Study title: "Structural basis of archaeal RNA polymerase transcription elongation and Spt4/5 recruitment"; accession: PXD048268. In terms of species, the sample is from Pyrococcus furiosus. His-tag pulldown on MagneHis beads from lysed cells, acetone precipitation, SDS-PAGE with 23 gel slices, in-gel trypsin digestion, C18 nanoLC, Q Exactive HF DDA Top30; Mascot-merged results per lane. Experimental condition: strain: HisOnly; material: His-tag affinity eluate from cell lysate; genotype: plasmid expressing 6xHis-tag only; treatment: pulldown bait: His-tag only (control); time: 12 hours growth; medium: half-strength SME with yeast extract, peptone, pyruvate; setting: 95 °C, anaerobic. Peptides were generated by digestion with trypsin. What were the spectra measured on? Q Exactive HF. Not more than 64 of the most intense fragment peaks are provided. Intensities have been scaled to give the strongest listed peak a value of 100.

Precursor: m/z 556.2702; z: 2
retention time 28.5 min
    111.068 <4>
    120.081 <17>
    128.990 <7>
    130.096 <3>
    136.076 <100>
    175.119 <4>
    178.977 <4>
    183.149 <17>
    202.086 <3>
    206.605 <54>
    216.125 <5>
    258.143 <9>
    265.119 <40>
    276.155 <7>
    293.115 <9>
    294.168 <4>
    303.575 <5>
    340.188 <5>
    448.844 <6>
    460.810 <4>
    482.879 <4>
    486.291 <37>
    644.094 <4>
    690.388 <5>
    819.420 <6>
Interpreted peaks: {"y2 +EK": 276.155, "y4 +PI": 486.291, "y6 +GF": 690.388, "y7 +E": 819.420, "b2 +YE": 293.115, "y2-H2O": 258.143, "a2": 265.119, "int PIE": 340.188, "F immonium": 120.081, "Y immonium": 136.076}
Potential peptides: {"YEEGFPIEK": "99%"}
Modifications: none | Molecular formula: C52H74N10O17 | Precursor mass error: +2.3 ppm | Share of listed intensity explained: 65% | Bonds covered: 4 of 8 | Taxon: Pyrococcus furiosus | Neutral mass: 1110.526 Da